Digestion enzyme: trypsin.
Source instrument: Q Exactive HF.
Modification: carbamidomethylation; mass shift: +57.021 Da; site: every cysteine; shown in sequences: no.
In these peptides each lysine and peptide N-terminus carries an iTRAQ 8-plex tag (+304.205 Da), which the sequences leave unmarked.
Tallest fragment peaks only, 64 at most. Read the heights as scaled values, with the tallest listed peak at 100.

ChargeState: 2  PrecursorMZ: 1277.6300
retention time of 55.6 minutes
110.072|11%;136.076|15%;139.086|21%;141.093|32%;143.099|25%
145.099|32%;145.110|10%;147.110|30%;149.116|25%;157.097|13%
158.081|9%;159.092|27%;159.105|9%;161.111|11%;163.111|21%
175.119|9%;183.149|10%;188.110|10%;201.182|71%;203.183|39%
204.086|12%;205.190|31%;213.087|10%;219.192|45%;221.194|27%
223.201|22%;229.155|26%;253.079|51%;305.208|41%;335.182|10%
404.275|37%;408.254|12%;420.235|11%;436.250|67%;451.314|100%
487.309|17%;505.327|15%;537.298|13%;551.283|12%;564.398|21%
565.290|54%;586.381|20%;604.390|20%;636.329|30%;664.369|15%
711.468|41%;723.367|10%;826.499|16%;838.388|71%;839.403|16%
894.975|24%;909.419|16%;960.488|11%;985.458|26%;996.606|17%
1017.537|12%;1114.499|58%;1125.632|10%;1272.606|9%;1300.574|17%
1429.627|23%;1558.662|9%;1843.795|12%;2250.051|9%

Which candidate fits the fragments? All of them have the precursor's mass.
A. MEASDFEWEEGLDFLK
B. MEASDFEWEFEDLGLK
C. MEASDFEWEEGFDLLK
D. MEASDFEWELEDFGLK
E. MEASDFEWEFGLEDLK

Candidate A: MEASDFEWEEGLDFLK.

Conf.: 99%
Annotation:
451.314,y1
564.398,y2
711.468,y3
826.499,y4
996.606,y6
1125.632,y7
436.250,b1
565.290,b2
636.329,b3
723.367,b4
838.388,b5
985.458,b6
1114.499,b7
1300.574,b8
1429.627,b9
1558.662,b10
1843.795,b13
408.254,a1
537.298,a2
159.092,immonium W